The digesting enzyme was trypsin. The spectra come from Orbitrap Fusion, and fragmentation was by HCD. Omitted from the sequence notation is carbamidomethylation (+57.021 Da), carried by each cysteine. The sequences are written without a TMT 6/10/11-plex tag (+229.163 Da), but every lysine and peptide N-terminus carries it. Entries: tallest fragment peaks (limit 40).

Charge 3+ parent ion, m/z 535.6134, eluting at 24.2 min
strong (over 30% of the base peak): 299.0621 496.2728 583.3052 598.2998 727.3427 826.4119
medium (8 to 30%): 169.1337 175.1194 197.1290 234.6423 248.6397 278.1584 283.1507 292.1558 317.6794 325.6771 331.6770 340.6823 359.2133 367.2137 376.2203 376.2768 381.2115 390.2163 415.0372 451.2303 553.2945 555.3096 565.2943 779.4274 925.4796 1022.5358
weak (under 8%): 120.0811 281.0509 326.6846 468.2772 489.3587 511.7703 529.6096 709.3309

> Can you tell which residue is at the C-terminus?
R = arginine.

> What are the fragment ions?
y1 175.12; y3 451.23; y4 598.30; y5 727.34; y6 826.41; y7 925.48; y8 1022.54; y8 2+ 511.77; b1 359.21; b2 496.27; b2 2+ 248.64; b3 583.31; b3 2+ 292.16; b4 2+ 340.68; b5 779.43; b5 2+ 390.22; y5-H2O 709.33; b3-H2O 565.29; b3-H2O 2+ 283.15; b4-H2O 2+ 331.68; b5-H2O 2+ 381.21; a2 468.28; a3 555.31; prec-H2O 3+ 529.61; int PV-CO 169.13; int PV 197.13; imm(F) 120.08

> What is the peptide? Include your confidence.
EHSPVVEFFER (0.99)

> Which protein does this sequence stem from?
Glycosyl transferase CAP10 domain-containing protein (CHLRE_09g413900v5, A0A2K3DFT8), residues 313 to 323.

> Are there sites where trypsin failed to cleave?
It has none.